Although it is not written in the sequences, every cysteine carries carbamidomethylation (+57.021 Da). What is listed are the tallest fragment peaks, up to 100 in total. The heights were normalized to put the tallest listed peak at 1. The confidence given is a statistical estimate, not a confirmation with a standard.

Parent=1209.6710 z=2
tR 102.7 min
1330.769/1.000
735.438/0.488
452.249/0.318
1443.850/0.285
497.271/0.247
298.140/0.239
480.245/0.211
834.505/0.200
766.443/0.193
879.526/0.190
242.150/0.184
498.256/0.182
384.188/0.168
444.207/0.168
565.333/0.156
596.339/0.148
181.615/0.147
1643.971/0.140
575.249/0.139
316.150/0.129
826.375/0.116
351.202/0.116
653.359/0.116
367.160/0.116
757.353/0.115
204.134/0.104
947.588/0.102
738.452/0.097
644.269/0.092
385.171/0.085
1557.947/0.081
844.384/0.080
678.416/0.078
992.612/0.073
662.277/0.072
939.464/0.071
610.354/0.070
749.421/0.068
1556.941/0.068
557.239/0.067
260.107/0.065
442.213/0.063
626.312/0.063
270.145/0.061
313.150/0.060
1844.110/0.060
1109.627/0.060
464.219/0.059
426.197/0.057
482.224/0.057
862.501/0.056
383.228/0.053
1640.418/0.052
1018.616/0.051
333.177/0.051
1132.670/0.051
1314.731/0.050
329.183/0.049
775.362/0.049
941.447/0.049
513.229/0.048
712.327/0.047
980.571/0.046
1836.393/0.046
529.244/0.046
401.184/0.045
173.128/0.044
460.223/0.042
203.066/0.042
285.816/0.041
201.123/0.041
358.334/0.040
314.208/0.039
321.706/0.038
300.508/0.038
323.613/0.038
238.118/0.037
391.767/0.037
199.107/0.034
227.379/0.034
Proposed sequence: DSLQMSLSLLPTNALVGLITFGK (0.99)
Molecular formula: C109H184N26O33S; Error: +1.4 ppm; Backbone bonds with an ion: 18 of 22; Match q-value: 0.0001; Source protein: Protein transport protein SEC23 (Sec23, A0A0B4K5Z8); Residues: 149-171; Organism: Drosophila melanogaster; Observed mass: 2417.327 Da
Ion assignments: 1330.769 y13, 735.438 y7, 452.249 y4, 1443.850 y14, 497.271 PTNAL internal, 298.140 b3-H2O, 834.505 y8, 242.150 LQ internal, 384.188 PTNA internal, 444.207 b4, 565.333 y5, 596.339 PTNALV internal, 1643.971 y16, 575.249 b5, 316.150 b3, 351.202 y3, 757.353 b7-H2O, 204.134 y2, 947.588 y9, 644.269 b6-H2O, 1557.947 y15 iso1, 844.384 b8-H2O, 678.416 y6, 662.277 b6, 1556.941 y15, 557.239 b5-H2O, 260.107 QM internal, 313.150 PTN internal, 426.197 b4-H2O, 1132.670 y11, 329.183 SLQ internal, 775.362 b7, 173.128 SL-CO internal, 460.223 SLQM internal, 203.066 b2, 201.123 SL internal, 314.208 LSL internal, 199.107 PT internal

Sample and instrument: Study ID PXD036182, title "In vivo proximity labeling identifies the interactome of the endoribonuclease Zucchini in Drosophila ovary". Source species: Drosophila melanogaster. Sample details: material: ovary; genotype: transgenic Zucchini-TurboID; treatment: bait: Zucchini-TurboID; extract: streptavidin-enriched biotinylated peptides. Digestion was done with trypsin. MS2 spectra: HCD, acquired on Orbitrap Eclipse.